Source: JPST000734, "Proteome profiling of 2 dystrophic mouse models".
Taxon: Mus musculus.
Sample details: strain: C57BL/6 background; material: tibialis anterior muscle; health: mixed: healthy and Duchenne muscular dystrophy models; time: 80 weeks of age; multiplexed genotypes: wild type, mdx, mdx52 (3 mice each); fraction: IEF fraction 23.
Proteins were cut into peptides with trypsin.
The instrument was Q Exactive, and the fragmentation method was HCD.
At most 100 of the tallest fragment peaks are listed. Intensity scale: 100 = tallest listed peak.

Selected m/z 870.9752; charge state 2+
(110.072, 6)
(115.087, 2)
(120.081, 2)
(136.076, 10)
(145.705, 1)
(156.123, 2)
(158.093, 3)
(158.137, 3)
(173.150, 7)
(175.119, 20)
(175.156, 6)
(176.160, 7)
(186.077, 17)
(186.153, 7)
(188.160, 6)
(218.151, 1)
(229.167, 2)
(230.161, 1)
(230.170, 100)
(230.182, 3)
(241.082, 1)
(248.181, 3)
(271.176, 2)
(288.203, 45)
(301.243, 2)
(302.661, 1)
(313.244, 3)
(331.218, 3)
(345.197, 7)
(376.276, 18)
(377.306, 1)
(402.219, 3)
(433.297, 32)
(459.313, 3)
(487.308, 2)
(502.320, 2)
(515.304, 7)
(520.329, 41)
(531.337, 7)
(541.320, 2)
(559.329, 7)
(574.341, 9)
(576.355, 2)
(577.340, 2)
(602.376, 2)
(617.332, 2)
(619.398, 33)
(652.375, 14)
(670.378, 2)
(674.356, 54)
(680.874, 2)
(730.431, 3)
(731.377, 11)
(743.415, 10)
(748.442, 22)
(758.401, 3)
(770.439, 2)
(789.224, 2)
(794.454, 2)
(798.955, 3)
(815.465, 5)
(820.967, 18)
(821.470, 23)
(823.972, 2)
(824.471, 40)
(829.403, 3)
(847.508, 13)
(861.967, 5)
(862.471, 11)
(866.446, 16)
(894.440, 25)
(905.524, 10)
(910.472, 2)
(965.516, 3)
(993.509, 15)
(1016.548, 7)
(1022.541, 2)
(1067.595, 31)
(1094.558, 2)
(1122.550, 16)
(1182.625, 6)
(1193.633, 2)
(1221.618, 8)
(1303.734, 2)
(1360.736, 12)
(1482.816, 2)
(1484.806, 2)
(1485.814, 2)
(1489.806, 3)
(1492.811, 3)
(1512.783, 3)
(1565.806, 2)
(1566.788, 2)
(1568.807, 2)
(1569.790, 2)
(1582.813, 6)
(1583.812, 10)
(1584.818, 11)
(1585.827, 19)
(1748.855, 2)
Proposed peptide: [TMT6plex]-TK[Succinyl]DGYVEVSGK[TMT6plex]
Match probability: 0.90
PTMs: a TMT 6/10/11-plex tag on the N-terminus, succinylation on K2 and a TMT 6/10/11-plex tag on K11; Elemental formula: C71[13C]8H127N15[15N]2O26; Monoisotopic mass: 1739.9347 Da; Precursor error: +0.6 ppm; Cleavages seen: 10 of 10; Protein match: Heat shock protein beta-8 (Hspb8, Q9JK92); Residues: 114-124; Taxon: Mus musculus; Stretches of unproven order: none
Marked peaks: 136.08 -> immonium Y, 230.17 -> cleaved tag, 331.22 -> b1, 376.28 -> y1, 433.30 -> y2, 502.32 -> y3-H2O, 520.33 -> y3, 531.34 -> a2, 541.32 -> b2-H2O, 559.33 -> b2, 602.38 -> y4-NH3, 619.40 -> y4, 674.36 -> b3, 730.43 -> y5-H2O, 731.38 -> b4, 748.44 -> y5, 847.51 -> y6, 861.97 -> precursor-H2O 2+, 862.47 -> precursor-H2O 2+ isotope, 866.45 -> a5, 894.44 -> b5, 965.52 -> a6, 993.51 -> b6, 1067.60 -> y8, 1094.56 -> a7, 1122.55 -> b7, 1182.63 -> y9, 1193.63 -> a8, 1221.62 -> b8